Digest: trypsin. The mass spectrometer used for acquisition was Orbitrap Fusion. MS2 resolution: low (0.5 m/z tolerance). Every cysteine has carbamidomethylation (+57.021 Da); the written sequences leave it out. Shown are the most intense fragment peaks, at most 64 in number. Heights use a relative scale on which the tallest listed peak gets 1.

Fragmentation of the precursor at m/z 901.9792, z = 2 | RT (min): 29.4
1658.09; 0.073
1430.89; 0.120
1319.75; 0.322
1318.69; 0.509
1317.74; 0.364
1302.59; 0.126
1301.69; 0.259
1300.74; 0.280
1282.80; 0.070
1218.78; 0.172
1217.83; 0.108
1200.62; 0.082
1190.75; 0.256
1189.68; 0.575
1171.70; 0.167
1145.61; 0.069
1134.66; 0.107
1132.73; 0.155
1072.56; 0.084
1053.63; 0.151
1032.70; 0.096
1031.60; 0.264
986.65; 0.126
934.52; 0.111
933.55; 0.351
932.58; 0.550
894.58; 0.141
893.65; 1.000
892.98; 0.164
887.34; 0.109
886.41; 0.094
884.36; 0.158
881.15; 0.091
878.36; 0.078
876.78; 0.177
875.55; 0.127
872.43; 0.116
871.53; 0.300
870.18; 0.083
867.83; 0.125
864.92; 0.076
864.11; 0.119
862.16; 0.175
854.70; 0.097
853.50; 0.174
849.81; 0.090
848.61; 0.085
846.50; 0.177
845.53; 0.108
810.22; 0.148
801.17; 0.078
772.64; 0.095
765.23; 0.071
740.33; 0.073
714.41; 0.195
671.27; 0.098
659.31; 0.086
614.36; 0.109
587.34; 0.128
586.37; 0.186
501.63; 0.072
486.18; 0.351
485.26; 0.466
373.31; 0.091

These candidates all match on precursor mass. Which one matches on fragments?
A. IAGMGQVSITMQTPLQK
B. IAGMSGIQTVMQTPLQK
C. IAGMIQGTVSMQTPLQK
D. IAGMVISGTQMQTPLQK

Pick C, IAGMIQGTVSMQTPLQK. Matched b and y ions per candidate: 9 for A, 10 for B, 20 for C and 10 for D.

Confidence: 0.99
Interpreted peaks: y4 485.26 | y5 586.37 | y6 714.41 | y7 845.53 | y8 932.58 | y9 1031.60 | y10 1132.73 | y11 1189.68 | y12 1317.74 | y12++ 659.31 | y13 1430.89 | y15++ 810.22 | b4 373.31 | b6 614.36 | b7 671.27 | b9 871.53 | b13 1318.69 | y11-H2O 1171.70 | y15-H2O++ 801.17 | b9-H2O 853.50 | b11-NH3 1072.56 | b12-NH3 1200.62 | y14-H2O++ or b8 772.64 | y12-NH3 or b13-H2O 1300.74 | parent-H2O++ 892.98 | b9-H2O isotope 854.70 | b9 isotope 872.43 | y8 isotope 933.55 | y9 isotope 1032.70 | y11 isotope 1190.75 | b13 isotope 1319.75